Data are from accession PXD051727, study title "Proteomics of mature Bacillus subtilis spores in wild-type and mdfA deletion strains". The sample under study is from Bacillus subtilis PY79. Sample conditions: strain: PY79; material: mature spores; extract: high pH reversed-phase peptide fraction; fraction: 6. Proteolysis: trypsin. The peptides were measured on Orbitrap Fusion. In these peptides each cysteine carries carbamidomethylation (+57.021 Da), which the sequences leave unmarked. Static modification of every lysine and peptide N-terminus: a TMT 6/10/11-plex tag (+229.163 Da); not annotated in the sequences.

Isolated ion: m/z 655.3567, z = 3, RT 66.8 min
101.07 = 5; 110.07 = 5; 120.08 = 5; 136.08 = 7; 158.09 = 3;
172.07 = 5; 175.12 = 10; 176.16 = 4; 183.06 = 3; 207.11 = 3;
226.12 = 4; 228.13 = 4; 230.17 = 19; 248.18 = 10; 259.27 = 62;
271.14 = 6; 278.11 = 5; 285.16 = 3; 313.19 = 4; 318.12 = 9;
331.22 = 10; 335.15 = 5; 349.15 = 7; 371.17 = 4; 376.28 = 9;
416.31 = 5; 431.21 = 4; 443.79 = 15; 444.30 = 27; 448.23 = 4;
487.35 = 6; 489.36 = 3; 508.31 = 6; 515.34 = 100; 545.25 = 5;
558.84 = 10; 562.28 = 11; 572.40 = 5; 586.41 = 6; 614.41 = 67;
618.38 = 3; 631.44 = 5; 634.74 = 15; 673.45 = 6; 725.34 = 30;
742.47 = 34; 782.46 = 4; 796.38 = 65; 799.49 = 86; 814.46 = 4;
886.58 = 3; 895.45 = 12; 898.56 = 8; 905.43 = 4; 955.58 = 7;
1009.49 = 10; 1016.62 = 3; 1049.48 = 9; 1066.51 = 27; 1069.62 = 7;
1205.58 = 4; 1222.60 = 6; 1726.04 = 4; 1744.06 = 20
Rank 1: TIAVQGVGNVAYNLCR
How sure: 99%
Molecular formula: C82[13C]4H143N24[15N]O25S
Calculated monoisotopic mass: 1963.0512 Da
Intensity explained: 75%
Cleavages seen: 15 of 15
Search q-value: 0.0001
Residues whose order the peaks leave open: none
Matched peaks: [(175.12, "y(1)"), (335.15, "y(2)"), (448.23, "y(3)"), (562.28, "y(4)"), (725.34, "y(5)"), (796.38, "y(6)"), (895.45, "y(7)"), (1009.49, "y(8)"), (1066.51, "y(9)"), (1222.60, "y(11)"), (331.22, "b(1)"), (444.30, "b(2)"), (515.34, "b(3)"), (614.41, "b(4)"), (742.47, "b(5)"), (799.49, "b(6)"), (898.56, "b(7)"), (955.58, "b(8)"), (1069.62, "b(9)"), (158.09, "y(1)-NH3"), (318.12, "y(2)-NH3"), (431.21, "y(3)-NH3"), (545.25, "y(4)-NH3"), (1049.48, "y(9)-NH3"), (1205.58, "y(11)-NH3"), (782.46, "b(6)-NH3"), (416.31, "a(2)"), (487.35, "a(3)"), (586.41, "a(4)"), (172.07, "internal GN"), (228.13, "internal VQ"), (271.14, "internal VGN"), (278.11, "internal YN"), (285.16, "internal VQG"), (349.15, "internal AYN"), (101.07, "imm(Q)"), (136.08, "imm(Y)"), (230.17, "cleaved tag")]